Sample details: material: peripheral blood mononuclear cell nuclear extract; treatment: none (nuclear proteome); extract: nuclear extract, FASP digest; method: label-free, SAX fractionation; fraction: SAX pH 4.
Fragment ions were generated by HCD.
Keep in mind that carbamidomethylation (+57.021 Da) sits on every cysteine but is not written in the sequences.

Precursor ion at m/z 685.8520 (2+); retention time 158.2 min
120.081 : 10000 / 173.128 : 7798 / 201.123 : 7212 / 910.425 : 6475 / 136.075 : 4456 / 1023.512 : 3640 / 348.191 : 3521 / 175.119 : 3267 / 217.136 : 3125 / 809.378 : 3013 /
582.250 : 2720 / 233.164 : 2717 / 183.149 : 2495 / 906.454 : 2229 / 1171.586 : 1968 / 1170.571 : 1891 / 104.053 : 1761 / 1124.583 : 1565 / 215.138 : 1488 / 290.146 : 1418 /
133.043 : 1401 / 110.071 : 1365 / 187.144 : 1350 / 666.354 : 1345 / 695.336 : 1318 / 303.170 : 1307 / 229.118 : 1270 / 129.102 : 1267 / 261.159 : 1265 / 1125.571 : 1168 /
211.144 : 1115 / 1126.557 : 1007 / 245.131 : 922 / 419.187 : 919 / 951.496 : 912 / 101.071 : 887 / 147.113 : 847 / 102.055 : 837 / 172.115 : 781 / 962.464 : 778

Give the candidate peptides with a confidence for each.
SLFLTNLYEDR, confident, 99%

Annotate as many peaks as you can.
F immonium at 120.081, a2 at 173.128, b2 at 201.123, y7 at 910.425, Y immonium at 136.075, y8 at 1023.512, b3 at 348.191, y1 at 175.119, y6 at 809.378, y4 at 582.250, int(LF-CO) at 233.164, y9 at 1170.571, int(LT) at 215.138, y2 at 290.146, int(LT-CO) at 187.144, y5 at 695.336, int(LF) at 261.159, y3 at 419.187, E immonium at 102.055

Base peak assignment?
The peak at m/z 120.081 is F immonium: the immonium ion of phenylalanine.

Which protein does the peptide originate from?
Septin-1 (SEPTIN1, Q8WYJ6), residues 49 to 59.

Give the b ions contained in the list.
b2 and b3.